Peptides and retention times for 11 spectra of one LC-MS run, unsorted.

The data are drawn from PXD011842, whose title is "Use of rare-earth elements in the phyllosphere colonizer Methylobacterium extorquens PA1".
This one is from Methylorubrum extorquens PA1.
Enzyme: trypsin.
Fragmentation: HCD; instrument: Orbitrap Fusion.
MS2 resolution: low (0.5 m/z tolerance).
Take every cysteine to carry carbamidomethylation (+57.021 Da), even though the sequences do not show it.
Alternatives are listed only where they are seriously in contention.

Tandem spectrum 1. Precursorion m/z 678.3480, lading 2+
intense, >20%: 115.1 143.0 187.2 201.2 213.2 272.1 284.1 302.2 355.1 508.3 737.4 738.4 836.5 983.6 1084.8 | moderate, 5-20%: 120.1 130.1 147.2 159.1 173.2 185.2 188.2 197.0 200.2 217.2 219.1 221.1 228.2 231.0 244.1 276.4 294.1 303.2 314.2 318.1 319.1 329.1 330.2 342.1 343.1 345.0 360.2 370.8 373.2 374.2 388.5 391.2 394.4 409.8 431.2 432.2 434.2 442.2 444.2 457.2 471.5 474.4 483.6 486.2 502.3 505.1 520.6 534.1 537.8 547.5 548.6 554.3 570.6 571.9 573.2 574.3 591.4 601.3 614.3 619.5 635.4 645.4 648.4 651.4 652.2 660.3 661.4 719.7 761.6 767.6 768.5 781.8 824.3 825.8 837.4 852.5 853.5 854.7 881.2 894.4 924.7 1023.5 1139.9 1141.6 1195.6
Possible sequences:
1. AAETFVTQDVFK	confident
Interpreted peaks:
737.4,y6
836.5,y7
143.0,b2
983.6,y8
115.1,a2
508.3,y4
738.4,y6 13C
272.1,b3
355.1,b4-H2O
373.2,b4
837.4,y7 13C
120.1,imm F
294.1,y2
601.3,b6-H2O
502.3,b5-H2O
130.1,y1-NH3
244.1,a3
147.2,y1
591.4,a6
1195.6,y10-H2O
Elution time: 61.9 minutes

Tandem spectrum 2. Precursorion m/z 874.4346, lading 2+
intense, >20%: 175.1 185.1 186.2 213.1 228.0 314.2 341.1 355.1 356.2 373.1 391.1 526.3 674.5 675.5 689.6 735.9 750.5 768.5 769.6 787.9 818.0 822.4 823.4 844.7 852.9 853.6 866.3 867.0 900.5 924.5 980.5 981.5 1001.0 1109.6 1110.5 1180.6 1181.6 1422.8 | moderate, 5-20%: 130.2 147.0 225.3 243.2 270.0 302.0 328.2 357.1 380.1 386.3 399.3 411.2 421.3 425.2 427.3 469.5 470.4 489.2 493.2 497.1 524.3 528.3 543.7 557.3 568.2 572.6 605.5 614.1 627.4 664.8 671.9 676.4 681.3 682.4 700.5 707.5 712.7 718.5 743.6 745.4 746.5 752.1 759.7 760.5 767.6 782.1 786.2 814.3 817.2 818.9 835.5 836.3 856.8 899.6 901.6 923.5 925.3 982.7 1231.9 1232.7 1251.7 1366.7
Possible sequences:
1. LVLGGGAAEGTGCTLSER	confident
Interpreted peaks:
213.1,b2
185.1,a2
1180.6,y11
866.3,parent-NH3(2+)
1109.6,y10
768.5,b9
391.1,y3
980.5,y9
818.0,y17(2+)
1110.5,y10 13C
1422.8,y15
175.1,y1
750.5,b9-H2O
822.4,y7
923.5,y8
1251.7,y12
Elution time: 49.4 minutes

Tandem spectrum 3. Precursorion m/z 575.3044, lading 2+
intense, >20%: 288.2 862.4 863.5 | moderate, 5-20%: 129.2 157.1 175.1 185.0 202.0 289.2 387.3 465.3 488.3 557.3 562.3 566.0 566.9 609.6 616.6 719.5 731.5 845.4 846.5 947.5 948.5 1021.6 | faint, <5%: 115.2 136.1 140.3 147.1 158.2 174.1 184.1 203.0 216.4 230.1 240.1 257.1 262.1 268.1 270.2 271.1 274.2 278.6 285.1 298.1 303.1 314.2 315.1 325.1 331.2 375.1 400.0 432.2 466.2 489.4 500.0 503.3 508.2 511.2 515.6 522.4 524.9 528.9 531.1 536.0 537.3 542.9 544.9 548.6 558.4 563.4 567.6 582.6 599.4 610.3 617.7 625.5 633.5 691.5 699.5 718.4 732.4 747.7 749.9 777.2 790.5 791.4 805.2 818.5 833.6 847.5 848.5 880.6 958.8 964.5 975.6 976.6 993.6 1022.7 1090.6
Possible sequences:
1. RIYEANDLR	confident
Interpreted peaks:
288.2,y2
862.4,b7
863.5,b7 13C
175.1,y1
845.4,b7-NH3
129.2,a1
157.1,y1-H2O
562.3,b4
993.6,y8
136.1,imm Y
563.4,b4 13C
Elution time: 21.9 minutes

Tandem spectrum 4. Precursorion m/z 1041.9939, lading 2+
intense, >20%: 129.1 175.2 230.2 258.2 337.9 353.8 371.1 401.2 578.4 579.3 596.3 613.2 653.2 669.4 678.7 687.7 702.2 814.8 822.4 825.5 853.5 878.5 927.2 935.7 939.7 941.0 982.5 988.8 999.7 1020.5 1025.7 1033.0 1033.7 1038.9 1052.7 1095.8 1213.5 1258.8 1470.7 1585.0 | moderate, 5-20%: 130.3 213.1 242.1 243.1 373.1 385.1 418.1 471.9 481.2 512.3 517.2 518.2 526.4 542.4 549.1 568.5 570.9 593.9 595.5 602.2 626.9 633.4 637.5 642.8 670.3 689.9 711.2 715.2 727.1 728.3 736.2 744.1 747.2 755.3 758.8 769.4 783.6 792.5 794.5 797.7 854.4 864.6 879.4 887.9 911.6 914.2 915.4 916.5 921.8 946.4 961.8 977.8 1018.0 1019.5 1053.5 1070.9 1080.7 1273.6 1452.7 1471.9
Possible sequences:
1. QELQNPDYIEPSPYAYR	confident
Interpreted peaks:
853.5,y7
982.5,y8
258.2,b2
1258.8,y10
1470.7,y12
1033.0,parent-H2O(2+)
175.2,y1
371.1,b3
669.4,y5
1213.5,b10-NH3
596.3,b5-NH3
613.2,b5
825.5,b7
230.2,a2
481.2,b4-H2O
670.3,y5 13C
1471.9,y12 13C
854.4,y7 13C
Elution time: 61.6 minutes

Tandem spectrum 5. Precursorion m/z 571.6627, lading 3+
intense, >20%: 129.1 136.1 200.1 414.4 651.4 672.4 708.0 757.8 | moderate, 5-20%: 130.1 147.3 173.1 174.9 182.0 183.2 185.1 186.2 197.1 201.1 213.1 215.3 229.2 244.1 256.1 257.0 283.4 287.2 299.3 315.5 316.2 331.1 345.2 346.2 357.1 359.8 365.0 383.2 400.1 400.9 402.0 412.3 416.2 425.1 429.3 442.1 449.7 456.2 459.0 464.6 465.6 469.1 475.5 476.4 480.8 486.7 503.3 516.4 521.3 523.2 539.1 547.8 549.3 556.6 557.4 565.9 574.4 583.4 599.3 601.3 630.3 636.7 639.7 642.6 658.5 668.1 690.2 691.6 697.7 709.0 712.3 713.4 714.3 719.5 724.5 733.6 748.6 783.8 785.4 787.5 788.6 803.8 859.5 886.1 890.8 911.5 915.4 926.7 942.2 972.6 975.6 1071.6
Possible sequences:
1. AKVLTEVGKDVPMVAR	confident
Interpreted peaks:
757.8,y14(2+)
651.4,y12(2+)
708.0,y13(2+)
672.4,y6
787.5,y7
400.1,b8(2+)
972.6,y9
565.9,parent-H2O(3+)
299.3,b3
287.2,y5(2+)
476.4,y4
521.3,b10(2+)
345.2,y3
1071.6,y10
486.7,y9(2+)
183.2,b2-NH3
642.6,b6 or y12-H2O(2+)
412.3,b4
724.5,b7-NH3
926.7,b9
173.1,y3(2+)
229.2,y2-NH3
Elution time: 42.5 minutes

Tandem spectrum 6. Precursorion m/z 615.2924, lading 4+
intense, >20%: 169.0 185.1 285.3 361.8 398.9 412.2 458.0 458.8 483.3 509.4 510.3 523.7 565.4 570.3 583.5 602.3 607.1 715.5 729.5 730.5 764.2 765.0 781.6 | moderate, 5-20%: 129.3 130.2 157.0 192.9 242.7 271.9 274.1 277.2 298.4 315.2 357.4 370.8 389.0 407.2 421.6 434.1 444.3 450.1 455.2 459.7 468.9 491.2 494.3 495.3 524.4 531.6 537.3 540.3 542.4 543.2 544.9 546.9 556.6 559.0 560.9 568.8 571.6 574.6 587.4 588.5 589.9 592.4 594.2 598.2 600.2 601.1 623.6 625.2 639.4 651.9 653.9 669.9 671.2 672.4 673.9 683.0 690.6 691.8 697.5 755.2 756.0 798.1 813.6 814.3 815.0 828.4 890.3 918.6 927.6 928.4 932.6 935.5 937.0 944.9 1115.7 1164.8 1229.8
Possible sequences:
1. RGTPASCTTPAENGMVVHTQTDK	confident
Interpreted peaks:
764.2,y14(2+)
483.3,b5
570.3,b6
729.5,y6
715.5,y13(2+) or y20(3+)
412.2,b4
814.3,b8-NH3 or y15(2+)
828.4,y7
592.4,y5
1115.7,y10
944.9,y17(2+)
315.2,b3
672.4,b13(2+)
491.2,y4
927.6,y8
Elution time: 25.3 minutes

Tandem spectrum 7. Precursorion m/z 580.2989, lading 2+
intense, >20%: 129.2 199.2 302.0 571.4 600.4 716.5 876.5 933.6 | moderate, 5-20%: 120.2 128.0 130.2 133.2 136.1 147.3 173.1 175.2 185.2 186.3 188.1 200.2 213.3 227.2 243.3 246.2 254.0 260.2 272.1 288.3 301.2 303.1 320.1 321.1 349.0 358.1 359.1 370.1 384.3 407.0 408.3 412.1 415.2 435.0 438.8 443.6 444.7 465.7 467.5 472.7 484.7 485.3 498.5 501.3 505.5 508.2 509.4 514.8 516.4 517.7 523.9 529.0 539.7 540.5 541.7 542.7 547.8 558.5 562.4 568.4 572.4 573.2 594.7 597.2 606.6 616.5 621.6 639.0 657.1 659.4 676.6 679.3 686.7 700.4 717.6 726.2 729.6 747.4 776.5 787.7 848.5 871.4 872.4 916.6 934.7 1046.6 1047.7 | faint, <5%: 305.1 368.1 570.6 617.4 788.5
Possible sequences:
1. ILGCGSSGGVPR	confident
Interpreted peaks:
933.6,y10
199.2,a2
716.5,y8
571.4,parent-H2O(2+)
876.5,y9
523.9,y11(2+)
572.4,y6
659.4,y7
485.3,y5
1046.6,y11
934.7,y10 13C
227.2,b2
501.3,b5
175.2,y1
717.6,y8 13C
438.8,y9(2+)
916.6,y10-NH3
1047.7,y11 13C
Elution time: 31.5 minutes

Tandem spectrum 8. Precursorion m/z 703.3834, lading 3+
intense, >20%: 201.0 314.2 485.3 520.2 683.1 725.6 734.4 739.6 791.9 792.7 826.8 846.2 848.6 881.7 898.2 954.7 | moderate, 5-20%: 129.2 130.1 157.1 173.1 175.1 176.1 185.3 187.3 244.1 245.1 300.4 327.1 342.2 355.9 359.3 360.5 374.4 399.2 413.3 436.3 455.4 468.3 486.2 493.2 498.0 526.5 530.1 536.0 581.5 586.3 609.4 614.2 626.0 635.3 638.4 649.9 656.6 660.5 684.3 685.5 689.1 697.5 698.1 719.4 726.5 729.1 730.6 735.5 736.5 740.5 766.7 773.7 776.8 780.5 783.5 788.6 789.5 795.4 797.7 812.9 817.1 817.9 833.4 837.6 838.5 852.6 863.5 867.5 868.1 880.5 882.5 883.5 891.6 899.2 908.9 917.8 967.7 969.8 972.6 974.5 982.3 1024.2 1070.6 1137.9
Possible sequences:
1. AEIVIDAVARPDAIDAELAR	confident
Interpreted peaks:
848.6,y16(2+)
898.2,y17(2+)
791.9,y15(2+)
734.4,y14(2+)
201.0,b2
314.2,b3
954.7,y18(2+)
175.1,y1
1070.6,y10
413.3,b4
173.1,a2
536.0,y10(2+)
967.7,b19(2+)
526.5,b5
626.0,b12(2+)
157.1,y1-H2O
359.3,y3
Elution time: 73.7 minutes

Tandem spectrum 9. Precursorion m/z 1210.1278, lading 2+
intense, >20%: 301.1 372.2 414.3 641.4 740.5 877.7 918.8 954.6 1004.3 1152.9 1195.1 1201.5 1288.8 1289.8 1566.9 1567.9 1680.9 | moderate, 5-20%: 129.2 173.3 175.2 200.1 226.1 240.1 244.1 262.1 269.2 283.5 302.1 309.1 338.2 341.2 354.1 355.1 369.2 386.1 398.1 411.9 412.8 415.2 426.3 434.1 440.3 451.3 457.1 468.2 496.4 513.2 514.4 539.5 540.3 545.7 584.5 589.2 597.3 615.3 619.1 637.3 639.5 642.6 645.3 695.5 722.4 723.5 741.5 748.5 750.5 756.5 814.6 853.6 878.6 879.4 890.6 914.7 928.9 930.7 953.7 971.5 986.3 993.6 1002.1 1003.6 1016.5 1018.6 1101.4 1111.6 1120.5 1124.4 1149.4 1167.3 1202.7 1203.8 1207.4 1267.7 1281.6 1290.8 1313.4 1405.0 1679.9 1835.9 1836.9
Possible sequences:
1. DGQIVAGVIYDPAKDELFIAER	confident
Interpreted peaks:
1288.8,y11
1289.8,y11 13C
301.1,b3
1201.5,parent-H2O(2+)
641.4,b7
1566.9,y13
877.7,y7
414.3,b4
740.5,b8
1567.9,y13 13C
918.8,y16(2+)
1152.9,y21(2+)
513.2,b5
723.5,b8-NH3
642.6,b7 13C
175.2,y1
722.4,b8-H2O
1836.9,y16 13C
1679.9,y14
1016.5,b10
584.5,b6
878.6,y7 13C
1120.5,y9
741.5,b8 13C
853.6,b9
173.3,b2
748.5,y6
1835.9,y16
1003.6,y18(2+)
415.2,b4 13C
496.4,b5-NH3
1124.4,y20(2+)
Elution time: 87.7 minutes

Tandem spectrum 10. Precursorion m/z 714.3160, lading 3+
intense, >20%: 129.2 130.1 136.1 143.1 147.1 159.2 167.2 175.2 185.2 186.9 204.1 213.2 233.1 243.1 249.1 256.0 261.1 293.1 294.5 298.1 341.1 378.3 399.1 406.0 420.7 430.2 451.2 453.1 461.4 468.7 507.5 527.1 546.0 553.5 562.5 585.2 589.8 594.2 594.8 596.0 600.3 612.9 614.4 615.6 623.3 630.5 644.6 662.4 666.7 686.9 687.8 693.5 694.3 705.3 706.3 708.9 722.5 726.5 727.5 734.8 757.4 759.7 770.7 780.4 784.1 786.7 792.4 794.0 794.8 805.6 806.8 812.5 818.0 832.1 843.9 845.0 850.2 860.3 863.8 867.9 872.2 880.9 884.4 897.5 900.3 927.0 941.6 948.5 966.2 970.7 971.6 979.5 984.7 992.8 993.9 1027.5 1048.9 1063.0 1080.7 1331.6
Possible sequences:
1. EMYEASVSGPETFWGEHGK	confident
Interpreted peaks:
136.1,imm Y
666.7,y12(2+)
594.2,y10(2+)
233.1,a2
860.3,y7
759.7,y14(2+)
794.8,y15(2+)
159.2,imm W
341.1,y3
897.5,b8
130.1,y1-NH3
527.1,y5
147.1,y1
204.1,y2
1331.6,y12
261.1,b2
792.4,b7-H2O
546.0,y9(2+)
Elution time: 61.4 minutes

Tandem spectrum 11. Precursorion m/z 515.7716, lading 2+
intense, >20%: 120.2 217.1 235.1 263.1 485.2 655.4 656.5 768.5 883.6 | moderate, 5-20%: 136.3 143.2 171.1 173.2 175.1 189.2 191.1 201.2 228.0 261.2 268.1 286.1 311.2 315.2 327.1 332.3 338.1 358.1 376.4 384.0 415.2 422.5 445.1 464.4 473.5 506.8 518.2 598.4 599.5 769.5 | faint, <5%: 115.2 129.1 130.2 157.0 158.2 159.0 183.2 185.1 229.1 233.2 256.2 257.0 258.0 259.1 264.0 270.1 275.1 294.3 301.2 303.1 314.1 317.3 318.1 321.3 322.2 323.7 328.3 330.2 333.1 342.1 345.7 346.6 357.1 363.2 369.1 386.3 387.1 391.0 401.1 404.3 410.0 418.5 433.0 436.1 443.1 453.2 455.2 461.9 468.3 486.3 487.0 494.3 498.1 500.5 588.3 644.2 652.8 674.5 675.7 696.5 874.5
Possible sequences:
1. FDLGLFYR	confident
Interpreted peaks:
655.4,y5
768.5,y6
263.1,b2
485.2,y3
235.1,a2
656.5,y5 13C
883.6,y7
175.1,y1
769.5,y6 13C
598.4,y4
338.1,y2
506.8,parent-H2O(2+)
358.1,b3-H2O
486.3,y3 13C
Elution time: 83.4 minutes